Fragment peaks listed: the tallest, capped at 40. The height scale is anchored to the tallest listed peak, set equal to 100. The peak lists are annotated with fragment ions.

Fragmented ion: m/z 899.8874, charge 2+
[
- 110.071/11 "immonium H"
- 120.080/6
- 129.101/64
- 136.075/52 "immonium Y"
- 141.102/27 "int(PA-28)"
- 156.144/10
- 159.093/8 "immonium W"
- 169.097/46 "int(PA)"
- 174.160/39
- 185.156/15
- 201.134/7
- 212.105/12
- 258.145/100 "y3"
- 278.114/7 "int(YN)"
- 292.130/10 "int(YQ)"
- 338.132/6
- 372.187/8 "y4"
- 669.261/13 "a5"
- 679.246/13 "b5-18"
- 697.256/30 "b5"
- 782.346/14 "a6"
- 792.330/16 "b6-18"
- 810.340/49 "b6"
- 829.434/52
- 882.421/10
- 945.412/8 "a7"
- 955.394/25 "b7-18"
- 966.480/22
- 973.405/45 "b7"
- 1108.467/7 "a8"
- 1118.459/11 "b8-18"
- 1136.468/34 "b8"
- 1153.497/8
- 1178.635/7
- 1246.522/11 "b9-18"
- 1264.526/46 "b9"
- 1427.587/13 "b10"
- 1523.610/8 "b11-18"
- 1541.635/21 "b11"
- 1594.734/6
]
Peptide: EEDWHLYYQYNPAA (0.99)
PTMs: none
Calculated monoisotopic mass: 1797.7635 Da
Precursor error: -1.8 ppm
Share of listed intensity explained: 70%
Precursor neutral mass: 1797.760 Da

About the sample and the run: Protease for the digest: trypsin.